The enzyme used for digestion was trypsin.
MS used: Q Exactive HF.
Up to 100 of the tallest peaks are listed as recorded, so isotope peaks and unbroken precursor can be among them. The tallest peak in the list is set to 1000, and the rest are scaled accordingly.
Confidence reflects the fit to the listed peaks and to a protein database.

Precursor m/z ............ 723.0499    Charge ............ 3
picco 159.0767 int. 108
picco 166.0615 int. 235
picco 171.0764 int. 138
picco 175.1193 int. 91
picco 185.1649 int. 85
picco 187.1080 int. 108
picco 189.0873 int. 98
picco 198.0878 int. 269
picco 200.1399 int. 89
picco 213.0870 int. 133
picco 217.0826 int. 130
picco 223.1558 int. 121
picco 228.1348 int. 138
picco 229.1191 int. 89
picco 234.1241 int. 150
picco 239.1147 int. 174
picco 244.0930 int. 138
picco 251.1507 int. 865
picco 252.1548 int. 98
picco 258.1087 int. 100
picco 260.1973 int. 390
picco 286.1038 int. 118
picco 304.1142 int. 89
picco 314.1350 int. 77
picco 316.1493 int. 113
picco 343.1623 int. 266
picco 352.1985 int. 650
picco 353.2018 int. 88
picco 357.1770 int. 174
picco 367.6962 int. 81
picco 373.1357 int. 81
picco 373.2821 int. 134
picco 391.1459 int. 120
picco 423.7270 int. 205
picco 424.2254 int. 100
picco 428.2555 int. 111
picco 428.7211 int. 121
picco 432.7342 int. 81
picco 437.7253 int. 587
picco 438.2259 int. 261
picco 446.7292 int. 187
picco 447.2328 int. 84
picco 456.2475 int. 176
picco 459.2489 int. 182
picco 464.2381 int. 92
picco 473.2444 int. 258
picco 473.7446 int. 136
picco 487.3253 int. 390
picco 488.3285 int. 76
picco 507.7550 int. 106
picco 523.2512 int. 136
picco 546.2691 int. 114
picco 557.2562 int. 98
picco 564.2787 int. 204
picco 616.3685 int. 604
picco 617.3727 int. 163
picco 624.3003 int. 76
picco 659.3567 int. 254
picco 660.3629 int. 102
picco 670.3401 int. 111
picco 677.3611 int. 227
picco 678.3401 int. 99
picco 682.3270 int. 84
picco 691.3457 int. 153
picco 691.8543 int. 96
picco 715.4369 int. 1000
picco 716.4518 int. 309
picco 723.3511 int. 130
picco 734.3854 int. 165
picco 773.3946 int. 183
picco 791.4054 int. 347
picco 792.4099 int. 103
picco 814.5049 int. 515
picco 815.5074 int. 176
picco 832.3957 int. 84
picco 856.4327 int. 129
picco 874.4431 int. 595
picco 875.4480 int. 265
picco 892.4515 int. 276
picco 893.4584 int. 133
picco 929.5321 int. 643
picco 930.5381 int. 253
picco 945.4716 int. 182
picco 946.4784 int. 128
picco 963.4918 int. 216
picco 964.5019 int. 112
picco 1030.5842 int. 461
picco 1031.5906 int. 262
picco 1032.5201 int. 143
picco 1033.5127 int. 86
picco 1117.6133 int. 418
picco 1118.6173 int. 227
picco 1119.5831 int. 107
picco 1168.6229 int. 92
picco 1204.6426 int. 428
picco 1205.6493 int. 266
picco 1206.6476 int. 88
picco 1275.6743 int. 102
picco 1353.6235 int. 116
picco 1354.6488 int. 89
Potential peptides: {"IHTPDLGGTASSTDVVENILK": "almost certain, 99%"}
Mods: none; Formula: C93H155N25O34; Precursor mass error: +5.1 ppm; Intensity explained: 80%; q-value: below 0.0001; Neutral mass: 2166.128 Da
Peak identities: 159.0767 GT internal, 171.0764 ST-H2O internal, 189.0873 ST internal, 200.1399 NI-CO internal, 213.0870 PD internal, 217.0826 TD internal, 223.1558 a(2), 228.1348 NI internal, 229.1191 DL internal, 239.1147 HT internal, 244.0930 EN internal, 251.1507 b(2), 252.1548 b(2) 13C, 260.1973 y(2), 286.1038 STD-H2O internal, 304.1142 STD internal, 314.1350 TPD internal, 316.1493 TDV internal, 343.1623 VEN internal, 352.1985 b(3), 353.2018 b(3) 13C, 357.1770 ENI internal, 367.6962 b(7)^2, 373.2821 y(3), 391.1459 SSTD internal, 437.7253 b(9)-H2O^2, 438.2259 b(9)-H2O^2 13C, 446.7292 b(9)^2, 447.2328 b(9)^2 13C, 456.2475 VENI internal, 473.2444 b(10)-H2O^2, 473.7446 b(10)-H2O^2 13C, 487.3253 y(4), 488.3285 y(4) 13C, 546.2691 b(5)-H2O, 564.2787 b(5), 616.3685 y(5), 617.3727 y(5) 13C, 659.3567 b(6)-H2O, 660.3629 b(6)-H2O 13C, 677.3611 b(6), 715.4369 y(6), 734.3854 b(7), 773.3946 b(8)-H2O, 791.4054 b(8), 792.4099 b(8) 13C, 814.5049 y(7), 815.5074 y(7) 13C, 874.4431 b(9)-H2O, 875.4480 b(9)-H2O 13C, 892.4515 b(9), 893.4584 b(9) 13C, 929.5321 y(8), 930.5381 y(8) 13C, 945.4716 b(10)-H2O, 946.4784 b(10)-H2O 13C, 963.4918 b(10), 964.5019 b(10) 13C, 1030.5842 y(9), 1031.5906 y(9) 13C, 1032.5201 b(11)-H2O, 1117.6133 y(10), 1118.6173 y(10) 13C, 1204.6426 y(11), 1205.6493 y(11) 13C, 1206.6476 y(11) 13C2, 1275.6743 y(12), 1353.6235 b(14)